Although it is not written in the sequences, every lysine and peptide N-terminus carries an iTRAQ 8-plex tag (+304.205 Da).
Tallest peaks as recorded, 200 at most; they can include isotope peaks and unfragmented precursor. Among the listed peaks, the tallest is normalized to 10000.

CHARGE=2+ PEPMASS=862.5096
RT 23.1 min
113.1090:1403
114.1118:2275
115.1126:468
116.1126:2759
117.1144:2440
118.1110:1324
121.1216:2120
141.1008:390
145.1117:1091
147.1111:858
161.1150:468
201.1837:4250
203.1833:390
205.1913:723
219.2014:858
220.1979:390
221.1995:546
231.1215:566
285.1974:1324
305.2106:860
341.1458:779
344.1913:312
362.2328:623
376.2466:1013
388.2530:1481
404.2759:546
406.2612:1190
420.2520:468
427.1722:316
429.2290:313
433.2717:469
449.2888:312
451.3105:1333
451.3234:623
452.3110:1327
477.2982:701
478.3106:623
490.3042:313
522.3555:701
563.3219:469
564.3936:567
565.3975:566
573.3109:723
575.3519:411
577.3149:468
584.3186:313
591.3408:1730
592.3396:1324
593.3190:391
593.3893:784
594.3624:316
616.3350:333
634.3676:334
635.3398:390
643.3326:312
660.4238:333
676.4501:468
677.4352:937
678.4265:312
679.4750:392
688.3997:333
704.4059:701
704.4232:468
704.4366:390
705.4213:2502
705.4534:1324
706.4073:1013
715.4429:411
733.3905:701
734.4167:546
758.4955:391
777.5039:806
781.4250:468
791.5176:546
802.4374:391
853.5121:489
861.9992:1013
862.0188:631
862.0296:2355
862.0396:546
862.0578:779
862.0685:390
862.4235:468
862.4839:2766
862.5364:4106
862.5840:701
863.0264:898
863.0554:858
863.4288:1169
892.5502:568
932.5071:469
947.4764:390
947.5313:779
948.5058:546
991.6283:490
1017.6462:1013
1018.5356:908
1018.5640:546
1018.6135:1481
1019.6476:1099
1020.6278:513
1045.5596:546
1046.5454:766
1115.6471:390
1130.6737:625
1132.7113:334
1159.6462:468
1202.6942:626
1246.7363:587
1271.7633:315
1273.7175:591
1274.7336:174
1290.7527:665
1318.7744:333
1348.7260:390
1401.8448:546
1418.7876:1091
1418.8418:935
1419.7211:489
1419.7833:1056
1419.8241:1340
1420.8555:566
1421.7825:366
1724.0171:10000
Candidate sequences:
- AGGSGVVDALAAK (confident, 99%)
Modifications: only the fixed ones
Calculated mass: 1723.0090 Da
Source protein: Uridylate kinase (pyrH, A0A097QT00)
Location: 178-190
Taxon: Thermococcus eurythermalis
Neutral mass: 1723.005 Da
Order not fixed by the main ion series: none
Fragment annotation:
m/z 451.3234: y1 +K
m/z 522.3555: y2 +A
m/z 593.3893: y3 +A
m/z 777.5039: y5 +AL
m/z 892.5502: y6 +D
m/z 991.6283: y7 +V
m/z 1348.7260: y12
m/z 376.2466: b1 +A
m/z 433.2717: b2 +G
m/z 490.3042: b3 +G
m/z 577.3149: b4 +S
m/z 634.3676: b5 +G
m/z 733.3905: b6 +V
m/z 947.5313: b8 +VD
m/z 1018.5356: b9 +A
m/z 1202.6942: b11 +LA
m/z 1273.7175: b12 +A
m/z 1130.6737: y9-NH3
m/z 616.3350: b5-H2O
m/z 705.4213: a6
m/z 853.5121: p-H2O^2
m/z 1724.0171: p
m/z 305.2106: cleaved tag
m/z 113.1090: reporter
m/z 114.1118: reporter
m/z 115.1126: reporter
m/z 116.1126: reporter
m/z 117.1144: reporter
m/z 118.1110: reporter
m/z 121.1216: reporter
m/z 1274.7336: b12 M+1

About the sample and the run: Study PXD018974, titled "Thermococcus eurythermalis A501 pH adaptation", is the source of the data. The sample material stems from Thermococcus eurythermalis. enzyme=trypsin. Instrument: TripleTOF 5600.